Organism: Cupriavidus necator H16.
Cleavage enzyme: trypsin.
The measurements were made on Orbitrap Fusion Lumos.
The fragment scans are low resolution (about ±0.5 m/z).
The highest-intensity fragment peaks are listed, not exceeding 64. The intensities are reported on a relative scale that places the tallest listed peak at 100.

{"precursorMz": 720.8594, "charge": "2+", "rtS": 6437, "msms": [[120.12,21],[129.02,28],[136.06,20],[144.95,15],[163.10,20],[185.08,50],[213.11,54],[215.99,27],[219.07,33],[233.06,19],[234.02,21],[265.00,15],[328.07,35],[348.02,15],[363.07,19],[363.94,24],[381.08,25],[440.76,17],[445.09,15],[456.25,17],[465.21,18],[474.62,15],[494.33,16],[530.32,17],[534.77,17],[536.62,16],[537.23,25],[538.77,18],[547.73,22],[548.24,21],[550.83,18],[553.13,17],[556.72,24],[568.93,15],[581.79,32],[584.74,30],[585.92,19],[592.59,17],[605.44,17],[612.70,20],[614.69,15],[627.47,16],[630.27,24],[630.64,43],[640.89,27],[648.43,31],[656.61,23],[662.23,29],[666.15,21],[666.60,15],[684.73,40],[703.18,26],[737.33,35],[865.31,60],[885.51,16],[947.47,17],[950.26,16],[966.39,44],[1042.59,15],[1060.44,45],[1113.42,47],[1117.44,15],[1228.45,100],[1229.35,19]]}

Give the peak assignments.
537.23: y4; 666.15: y5; 737.33: y6; 865.31: y7; 966.39: y8; 1113.42: y9; 1228.45: y10; 614.69: y10^2+; 213.11: b2; 328.07: b3; 185.08: a2; 548.24: a5; 120.12: imm F; 1229.35: y10 M+1

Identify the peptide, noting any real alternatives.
{"VLDFTQAEQSFR": "99%"}

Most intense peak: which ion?
m/z 1228.45 is labelled y10, which refers to the last 10 residues (DFTQAEQSFR), charge 1+.

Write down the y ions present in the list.
y4, y5, y6, y7, y8, y9 and y10.